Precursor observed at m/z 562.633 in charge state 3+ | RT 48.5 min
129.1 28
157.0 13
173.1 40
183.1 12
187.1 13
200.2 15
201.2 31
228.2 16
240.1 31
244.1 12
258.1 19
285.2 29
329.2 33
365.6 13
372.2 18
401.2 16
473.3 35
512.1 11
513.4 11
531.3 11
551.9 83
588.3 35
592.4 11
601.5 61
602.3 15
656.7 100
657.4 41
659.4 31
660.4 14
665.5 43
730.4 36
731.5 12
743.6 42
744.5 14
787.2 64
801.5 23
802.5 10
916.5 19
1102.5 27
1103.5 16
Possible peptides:
  LSGVQVGEDAAADAVRK (0.99)
Modified residues: none
Calculated monoisotopic mass: 1684.8744 Da
Backbone bonds with an ion: 12 of 16
Observed mass: 1684.877 Da
Order not shown by the fragments: G7-E8, A14-K17
Matched peaks: y4 at 473.3 | y5 at 588.3 | y6 at 659.4 | y7 at 730.4 | y8 at 801.5 | y8^2 at 401.2 | y9 at 916.5 | y11 at 1102.5 | y11^2 at 551.9 | y12^2 at 601.5 | y13^2 at 665.5 | y15^2 at 743.6 | y16^2 at 787.2 | b2 at 201.2 | b3 at 258.1 | y1-H2O at 129.1 | y2-H2O at 285.2 | y12-H2O^2 at 592.4 | b2-H2O at 183.1 | b3-H2O at 240.1 | a2 at 173.1 | a4 at 329.2 | y6 13C at 660.4 | y7 13C at 731.5 | y8 13C at 802.5 | y11 13C at 1103.5

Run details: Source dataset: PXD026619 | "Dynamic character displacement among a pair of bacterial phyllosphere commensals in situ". Organisms in this study: Rhizobium sp. Leaf68 and Sphingomonas sp. Leaf257. Protein digestion was performed with trypsin. Spectra were acquired by HCD fragmentation; the instrument was Orbitrap Fusion. Expect fragment mass errors of up to 0.5 m/z.